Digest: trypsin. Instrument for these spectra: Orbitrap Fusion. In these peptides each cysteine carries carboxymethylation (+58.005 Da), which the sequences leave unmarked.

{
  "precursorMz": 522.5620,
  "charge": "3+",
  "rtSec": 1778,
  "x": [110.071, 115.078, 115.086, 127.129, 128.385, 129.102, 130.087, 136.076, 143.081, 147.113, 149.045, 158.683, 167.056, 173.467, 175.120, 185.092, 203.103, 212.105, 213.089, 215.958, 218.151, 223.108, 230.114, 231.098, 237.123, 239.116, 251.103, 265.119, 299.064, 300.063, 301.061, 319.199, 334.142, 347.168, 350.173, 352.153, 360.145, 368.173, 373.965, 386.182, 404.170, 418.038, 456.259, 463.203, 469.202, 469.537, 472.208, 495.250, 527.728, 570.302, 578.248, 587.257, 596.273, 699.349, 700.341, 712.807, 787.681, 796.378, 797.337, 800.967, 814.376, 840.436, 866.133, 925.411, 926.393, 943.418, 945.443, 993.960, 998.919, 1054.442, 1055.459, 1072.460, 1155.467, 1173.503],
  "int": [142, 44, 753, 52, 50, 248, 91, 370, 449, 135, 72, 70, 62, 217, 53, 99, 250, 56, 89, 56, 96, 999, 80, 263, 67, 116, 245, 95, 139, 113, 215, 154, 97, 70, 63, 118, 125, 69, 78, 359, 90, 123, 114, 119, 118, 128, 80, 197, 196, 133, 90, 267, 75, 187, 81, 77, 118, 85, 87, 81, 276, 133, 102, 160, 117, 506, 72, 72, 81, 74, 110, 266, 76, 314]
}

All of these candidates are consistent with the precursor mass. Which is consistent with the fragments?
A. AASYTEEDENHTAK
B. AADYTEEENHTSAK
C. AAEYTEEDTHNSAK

Answer: A (AASYTEEDENHTAK). How many b and y ions match? 15 for A, 3 for B and 3 for C.

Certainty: 99%
Fragment annotation:
ion	m/z
y(1)	147.113
y(2)	218.151
y(3)	319.199
y(4)	456.259
y(5)	570.302
y(6)	699.349
y(6)++	350.173
y(7)	814.376
y(8)	943.418
y(8)++	472.208
y(9)	1072.460
y(10)	1173.503
y(10)++	587.257
b(2)	143.081
b(3)	230.114
y(1)-H2O	129.102
y(1)-NH3	130.087
y(7)-NH3	797.337
y(8)-H2O	925.411
y(8)-NH3	926.393
y(8)-H2O++	463.203
y(9)-H2O	1054.442
y(9)-H2O++	527.728
y(10)-H2O++	578.248
b(3)-H2O	212.105
a(2)	115.086
int TE-CO	203.103
int TE-H2O	213.089
int SY-CO	223.108
int TE	231.098
int YT-CO	237.123
int HT	239.116
int SY	251.103
int YT	265.119
int SYT-H2O	334.142
int SYT	352.153
int TEE	360.145
imm(H)	110.071
imm(Y)	136.076